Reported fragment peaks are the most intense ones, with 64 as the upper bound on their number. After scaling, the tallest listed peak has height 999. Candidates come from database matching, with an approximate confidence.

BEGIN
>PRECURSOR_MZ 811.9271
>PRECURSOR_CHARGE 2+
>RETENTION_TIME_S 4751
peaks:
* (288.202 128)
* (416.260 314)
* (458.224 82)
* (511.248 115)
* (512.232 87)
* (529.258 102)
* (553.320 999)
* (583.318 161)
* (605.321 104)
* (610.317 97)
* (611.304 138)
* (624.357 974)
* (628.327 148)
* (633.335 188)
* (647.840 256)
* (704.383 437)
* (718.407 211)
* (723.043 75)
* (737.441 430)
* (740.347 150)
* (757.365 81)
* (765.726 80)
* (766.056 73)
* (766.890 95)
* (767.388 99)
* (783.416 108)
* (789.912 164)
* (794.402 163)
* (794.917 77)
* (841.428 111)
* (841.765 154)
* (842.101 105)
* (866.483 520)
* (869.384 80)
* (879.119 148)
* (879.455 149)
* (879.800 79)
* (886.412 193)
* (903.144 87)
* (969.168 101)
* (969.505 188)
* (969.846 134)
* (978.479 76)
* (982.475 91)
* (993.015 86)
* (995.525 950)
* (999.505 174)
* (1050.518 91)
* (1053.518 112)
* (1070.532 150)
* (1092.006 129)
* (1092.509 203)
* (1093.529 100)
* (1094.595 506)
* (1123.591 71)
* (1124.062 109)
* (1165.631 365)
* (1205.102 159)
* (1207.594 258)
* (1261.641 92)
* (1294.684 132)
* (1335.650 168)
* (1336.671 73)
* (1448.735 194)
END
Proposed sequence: TNLEAVEEIAHQLR, very strong
Mods: none
Elemental formula: C69H115N21O24
Calculated monoisotopic mass: 1621.8424 Da
Error: -1.7 ppm
Explained intensity: 69%
Residues whose order the peaks leave open: T1-N2
Peak labels:
288.202,y2
416.260,y3
458.224,b4
511.248,b5-H2O
512.232,b5-NH3
529.258,b5
553.320,y4
583.318,y10++
610.317,b6-H2O
611.304,b6-NH3
624.357,y5
628.327,b6
647.840,y11++
704.383,y12++
737.441,y6
740.347,b7-NH3
757.365,b7
866.483,y7
869.384,b8-NH3
886.412,b8
982.475,b9-NH3
995.525,y8
999.505,b9
1053.518,b10-NH3
1070.532,b10
1094.595,y9
1165.631,y10
1207.594,b11
1294.684,y11
1335.650,b12
1448.735,b13

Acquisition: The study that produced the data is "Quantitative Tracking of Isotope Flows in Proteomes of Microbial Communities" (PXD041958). Conditions of this sample: organism: acid mine drainage microbial community; material: biofilm; time: time point 0; setting: laboratory bioreactor, 40 °C, aerobic. The proteins were cleaved with trypsin. Tandem mass spectra were obtained on LTQ Orbitrap Velos by means of CID fragmentation.